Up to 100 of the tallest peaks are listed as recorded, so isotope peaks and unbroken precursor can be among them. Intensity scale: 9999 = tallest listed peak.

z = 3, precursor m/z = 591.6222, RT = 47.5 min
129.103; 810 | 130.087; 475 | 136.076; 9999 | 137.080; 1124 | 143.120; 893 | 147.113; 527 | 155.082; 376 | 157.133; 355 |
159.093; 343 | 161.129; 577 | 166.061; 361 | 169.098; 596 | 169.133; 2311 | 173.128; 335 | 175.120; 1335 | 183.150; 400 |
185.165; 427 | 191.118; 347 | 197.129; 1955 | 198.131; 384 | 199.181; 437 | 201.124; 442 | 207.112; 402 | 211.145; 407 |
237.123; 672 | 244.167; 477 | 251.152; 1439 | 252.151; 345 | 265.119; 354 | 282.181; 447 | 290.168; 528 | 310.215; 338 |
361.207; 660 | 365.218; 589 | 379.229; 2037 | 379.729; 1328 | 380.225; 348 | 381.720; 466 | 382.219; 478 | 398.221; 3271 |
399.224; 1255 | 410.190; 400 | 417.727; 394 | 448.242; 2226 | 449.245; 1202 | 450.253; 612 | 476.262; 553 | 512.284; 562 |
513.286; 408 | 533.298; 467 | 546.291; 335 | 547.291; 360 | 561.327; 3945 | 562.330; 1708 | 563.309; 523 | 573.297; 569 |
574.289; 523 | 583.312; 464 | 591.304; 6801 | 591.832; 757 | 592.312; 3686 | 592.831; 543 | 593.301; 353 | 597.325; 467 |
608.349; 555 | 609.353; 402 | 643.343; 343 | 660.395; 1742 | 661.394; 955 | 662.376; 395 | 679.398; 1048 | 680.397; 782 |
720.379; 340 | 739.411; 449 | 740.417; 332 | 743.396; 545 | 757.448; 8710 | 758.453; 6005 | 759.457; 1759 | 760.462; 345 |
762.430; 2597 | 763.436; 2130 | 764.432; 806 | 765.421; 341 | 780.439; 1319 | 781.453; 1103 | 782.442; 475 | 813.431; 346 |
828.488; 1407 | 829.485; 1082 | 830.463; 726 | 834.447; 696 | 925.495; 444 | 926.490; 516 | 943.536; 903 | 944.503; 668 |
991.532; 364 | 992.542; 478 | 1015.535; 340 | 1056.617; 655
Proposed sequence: AFDFLSEETEASLASR (prob. 90%)
PTMs: none | Molecular formula: C77H117N19O29 | Theoretical neutral mass: 1771.8265 Da | Mass error: +10.3 ppm | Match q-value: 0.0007 | Protein's organism: Homo sapiens | Measured neutral mass: 1771.845 Da | Residues the ladder does not order: A1-E8, T9-A11, S12-S15
Fragment ions: 175.12 y1, 191.12 a2, 417.73 y8²⁺, 533.30 y5, 834.45 y8

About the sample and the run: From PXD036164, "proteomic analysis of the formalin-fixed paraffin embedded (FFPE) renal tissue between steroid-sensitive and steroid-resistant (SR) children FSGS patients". Organism: Homo sapiens. The sample: material: kidney biopsy, formalin-fixed paraffin-embedded; clinical group: focal segmental glomerulosclerosis (children). Peptides were generated by digestion with trypsin. Instrument = Q Exactive HF; fragmentation = HCD.